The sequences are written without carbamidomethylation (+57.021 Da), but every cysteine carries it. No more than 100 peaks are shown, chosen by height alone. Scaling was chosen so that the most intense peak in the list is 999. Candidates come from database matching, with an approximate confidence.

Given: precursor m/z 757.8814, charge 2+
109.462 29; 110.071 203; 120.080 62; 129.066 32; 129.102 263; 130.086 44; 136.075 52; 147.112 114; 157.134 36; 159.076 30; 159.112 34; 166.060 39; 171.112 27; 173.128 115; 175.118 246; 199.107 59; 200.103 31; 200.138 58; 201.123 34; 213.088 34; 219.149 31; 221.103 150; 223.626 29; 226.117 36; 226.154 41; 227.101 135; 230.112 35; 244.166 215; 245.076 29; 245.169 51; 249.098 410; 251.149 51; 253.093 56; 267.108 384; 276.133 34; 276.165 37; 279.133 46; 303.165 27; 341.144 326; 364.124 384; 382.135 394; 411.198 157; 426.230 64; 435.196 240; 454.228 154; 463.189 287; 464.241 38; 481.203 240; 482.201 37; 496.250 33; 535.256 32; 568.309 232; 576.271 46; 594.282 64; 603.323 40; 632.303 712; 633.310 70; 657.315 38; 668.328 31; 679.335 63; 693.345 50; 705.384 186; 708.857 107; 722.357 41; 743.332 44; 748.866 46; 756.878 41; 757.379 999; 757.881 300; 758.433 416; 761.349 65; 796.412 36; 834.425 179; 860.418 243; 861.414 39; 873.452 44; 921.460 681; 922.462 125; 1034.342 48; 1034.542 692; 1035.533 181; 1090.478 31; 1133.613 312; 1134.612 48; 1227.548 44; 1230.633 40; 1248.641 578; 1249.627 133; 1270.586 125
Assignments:
- y1 +R, 175.118
- y2 +T, 276.165
- y4 +TS, 464.241
- y6 +LQ, 705.384
- y7 +E, 834.425
- y8 +S, 921.460
- y9 +L, 1034.542
- y10 +V, 1133.613
- y11 +D, 1248.641
- y12++ +H, 693.345
- b2 +EH, 267.108
- b3 +D, 382.135
- b4 +V, 481.203
- b5 +L, 594.282
- y11-H2O, 1230.633
- b2-H2O, 249.098
- b3-H2O, 364.124
- b4-H2O, 463.189
- b5-H2O, 576.271
- parent-H2O++, 748.866
- LS-CO internal, 173.128
- LS internal, 201.123
- QT internal, 230.112
- HD internal, 253.093
- imm H, 110.071
- y8 isotope, 922.462
- y10 isotope, 1134.612
Putative peptide: EHDVLSELQTSTR (prob. 0.90)
PTMs: none; Elemental formula: C62H103N19O25; Calculated mass: 1513.7372 Da; Mass error: +7.3 ppm; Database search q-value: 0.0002; Observed mass: 1513.748 Da; Residues the ladder does not order: L8-Q9, T10-S11

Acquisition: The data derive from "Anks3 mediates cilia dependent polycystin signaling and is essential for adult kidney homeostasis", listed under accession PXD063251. The sample comes from Mus musculus. Conditions of this sample: strain: Pkd1 flox/flox; Pax8rtTA; TetOCre; material: primary kidney cell culture; extract: anti-Anks3 immunoprecipitate, 75 kDa gel band. Protein digestion was performed with trypsin. Mass spectrometer used: Q Exactive Plus.